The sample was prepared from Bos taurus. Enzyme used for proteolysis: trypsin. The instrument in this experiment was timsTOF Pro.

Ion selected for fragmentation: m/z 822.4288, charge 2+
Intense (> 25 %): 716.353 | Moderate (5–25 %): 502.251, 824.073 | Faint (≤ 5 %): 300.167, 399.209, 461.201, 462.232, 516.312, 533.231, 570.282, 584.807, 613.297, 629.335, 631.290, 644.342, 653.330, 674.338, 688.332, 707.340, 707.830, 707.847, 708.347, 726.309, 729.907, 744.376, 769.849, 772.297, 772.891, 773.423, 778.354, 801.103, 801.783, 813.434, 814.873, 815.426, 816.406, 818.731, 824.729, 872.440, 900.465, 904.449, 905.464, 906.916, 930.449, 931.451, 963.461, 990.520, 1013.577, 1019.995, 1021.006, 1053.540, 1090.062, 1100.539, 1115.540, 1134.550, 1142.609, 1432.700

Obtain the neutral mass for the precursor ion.
It is 1642.843 Da, since (m/z − 1.00728) × 2 gives that value.

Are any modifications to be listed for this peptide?
Modifications to report: none.

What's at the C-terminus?
Lysine, K.

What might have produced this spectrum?
VLPSFEVQLEPEEK
Probability correct: 99%

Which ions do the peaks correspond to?
461.201 [PSFE internal]; 502.251 [y4]; 631.290 [y5]; 688.332 [PSFEVQ internal]; 707.340 [y12-18(2+)]; 707.847 [y12-17(2+)]; 708.347 [y12-17(2+) iso1]; 716.353 [y12(2+)]; 744.376 [y6]; 772.891 [y13(2+)]; 813.434 [p-18(2+)]; 872.440 [y7]; 900.465 [b8]; 1013.577 [b9]; 1100.539 [y9]; 1142.609 [b10]

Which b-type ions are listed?
b8, b9 and b10.